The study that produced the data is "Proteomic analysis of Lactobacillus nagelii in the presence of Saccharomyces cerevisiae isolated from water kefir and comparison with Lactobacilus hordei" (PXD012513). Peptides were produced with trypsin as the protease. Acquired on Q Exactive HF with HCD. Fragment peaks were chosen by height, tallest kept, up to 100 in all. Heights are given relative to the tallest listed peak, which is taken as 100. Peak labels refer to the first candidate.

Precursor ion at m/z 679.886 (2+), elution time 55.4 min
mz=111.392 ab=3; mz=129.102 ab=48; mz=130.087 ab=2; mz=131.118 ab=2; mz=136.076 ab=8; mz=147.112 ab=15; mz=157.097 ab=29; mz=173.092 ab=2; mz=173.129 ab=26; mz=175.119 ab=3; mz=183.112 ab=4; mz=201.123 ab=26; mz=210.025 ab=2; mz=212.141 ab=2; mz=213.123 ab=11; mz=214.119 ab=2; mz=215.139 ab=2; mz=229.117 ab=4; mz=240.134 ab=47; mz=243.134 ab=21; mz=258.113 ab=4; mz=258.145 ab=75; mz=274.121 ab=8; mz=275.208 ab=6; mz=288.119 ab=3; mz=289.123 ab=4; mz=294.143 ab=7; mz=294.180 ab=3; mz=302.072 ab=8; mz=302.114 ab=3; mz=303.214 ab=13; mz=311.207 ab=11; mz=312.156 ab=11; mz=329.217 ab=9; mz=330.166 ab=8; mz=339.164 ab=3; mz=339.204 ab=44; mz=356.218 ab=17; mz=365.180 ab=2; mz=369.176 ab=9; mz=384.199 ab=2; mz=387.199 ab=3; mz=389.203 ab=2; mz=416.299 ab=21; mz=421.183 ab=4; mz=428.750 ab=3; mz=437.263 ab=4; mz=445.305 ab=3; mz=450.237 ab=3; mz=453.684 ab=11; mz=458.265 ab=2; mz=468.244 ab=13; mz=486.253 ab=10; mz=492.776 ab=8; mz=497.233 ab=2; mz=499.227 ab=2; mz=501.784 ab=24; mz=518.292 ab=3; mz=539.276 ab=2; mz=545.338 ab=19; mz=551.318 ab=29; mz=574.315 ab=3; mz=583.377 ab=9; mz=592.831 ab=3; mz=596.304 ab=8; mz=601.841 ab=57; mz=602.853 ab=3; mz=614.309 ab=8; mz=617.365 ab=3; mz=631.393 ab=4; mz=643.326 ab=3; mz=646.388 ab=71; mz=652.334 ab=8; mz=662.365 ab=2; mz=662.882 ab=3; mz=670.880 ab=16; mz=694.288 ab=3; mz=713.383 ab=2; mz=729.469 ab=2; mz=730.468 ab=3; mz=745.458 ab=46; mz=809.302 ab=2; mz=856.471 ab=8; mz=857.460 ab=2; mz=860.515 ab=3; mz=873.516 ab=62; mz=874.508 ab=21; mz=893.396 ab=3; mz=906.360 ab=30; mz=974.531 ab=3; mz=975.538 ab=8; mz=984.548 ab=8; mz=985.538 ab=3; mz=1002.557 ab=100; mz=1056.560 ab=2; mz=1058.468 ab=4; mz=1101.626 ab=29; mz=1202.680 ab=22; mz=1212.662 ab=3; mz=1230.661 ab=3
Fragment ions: 147.112 (y1 +K), 303.214 (y2 +R), 416.299 (y3 +L), 545.338 (y4 +E), 646.388 (y5 +T), 745.458 (y6 +V), 873.516 (y7 +Q), 437.263 (y7(2+)), 1002.557 (y8 +E), 501.784 (y8(2+)), 1101.626 (y9 +V), 551.318 (y9(2+)), 1202.680 (y10 +T), 601.841 (y10(2+)), 157.097 (b2 +GV), 258.145 (b3 +T), 486.253 (b5 +VE), 614.309 (b6 +Q), 713.383 (b7 +V), 1056.560 (b10 +TEL), 1212.662 (b11 +R), 130.087 (y1-17), 428.750 (y7-17(2+)), 984.548 (y8-18), 985.538 (y8-17), 492.776 (y8-18(2+)), 592.831 (y10-18(2+)), 240.134 (b3-18), 339.204 (b4-18), 468.244 (b5-18), 596.304 (b6-18), 129.102 (a2), 458.265 (a5), 670.880 (parent-18(2+)), 173.129 (internal-VT-28), 183.112 (internal-VT-18), 201.123 (internal-VT), 215.139 (internal-EL-28), 229.117 (internal-VE), 243.134 (internal-EL), 312.156 (internal-TVE-18), 330.166 (internal-TVE)
Best match: GVTVEQVTELRK - 99%
PTMs: none
Chemical formula: C58H103N17O20
Calculated mass: 1357.7565 Da
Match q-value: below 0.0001
Protein: Large ribosomal subunit protein uL10 (rplJ, A0A3Q8CLE1)
Protein's organism: Liquorilactobacillus hordei
Precursor neutral mass: 1357.757 Da
Order not fixed by the main ion series: G1-V2